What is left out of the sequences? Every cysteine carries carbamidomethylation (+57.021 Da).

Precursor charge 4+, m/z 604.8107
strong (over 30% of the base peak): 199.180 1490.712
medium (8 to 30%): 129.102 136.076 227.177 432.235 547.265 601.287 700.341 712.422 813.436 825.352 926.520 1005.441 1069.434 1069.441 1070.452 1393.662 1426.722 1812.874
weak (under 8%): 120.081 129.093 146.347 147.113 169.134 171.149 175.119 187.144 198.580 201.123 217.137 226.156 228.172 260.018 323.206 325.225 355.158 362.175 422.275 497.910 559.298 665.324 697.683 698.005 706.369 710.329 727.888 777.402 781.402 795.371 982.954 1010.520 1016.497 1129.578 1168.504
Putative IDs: {"IIVKEEVDPPKVPM[Oxidation]DYDWAR": "99%"}
Modifications: oxidation on M14
Monoisotopic mass: 2415.2144 Da
Precursor mass error: -0.3 ppm
Cleavages seen: 11 of 19
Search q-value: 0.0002
Organism: Trichoplusia ni
Measured neutral mass: 2415.214 Da
Residues whose order the peaks leave open: V3-E6, V7-D8, P10-K11, P13-M14, W18-A19
Identified fragments: y12 = 1490.712; a2 = 199.180; y8-CH4SO = 1005.441; y11 = 1393.662; y12-CH4SO = 1426.722; y8 13C = 1070.452; y6 = 825.352; y8 = 1069.441; y4 = 547.265; y3 = 432.235; b8 = 926.520; b2 = 227.177; imm Y = 136.076; b6 = 712.422; y1 = 175.119; y5 = 710.329; internal-PKV = 325.225; internal-VK = 228.172; internal-PK = 226.156; internal-PPKV = 422.275; y9 = 1168.504; internal-PPK = 323.206

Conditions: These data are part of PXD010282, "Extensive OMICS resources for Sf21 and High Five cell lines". Organisms in this study: Spodoptera frugiperda and Trichoplusia ni. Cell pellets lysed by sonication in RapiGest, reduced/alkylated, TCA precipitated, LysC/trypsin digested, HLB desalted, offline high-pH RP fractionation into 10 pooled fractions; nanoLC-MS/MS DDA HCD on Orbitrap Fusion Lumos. Recorded for this sample: strain: High Five; material: cells; extract: tryptic peptides, high pH reversed-phase prefractionated; method: MaxQuant Andromeda peak list, HCD FTMS. enzyme=trypsin. Fragment m/z values are singly charged equivalents where a charge could be assigned, and as recorded otherwise.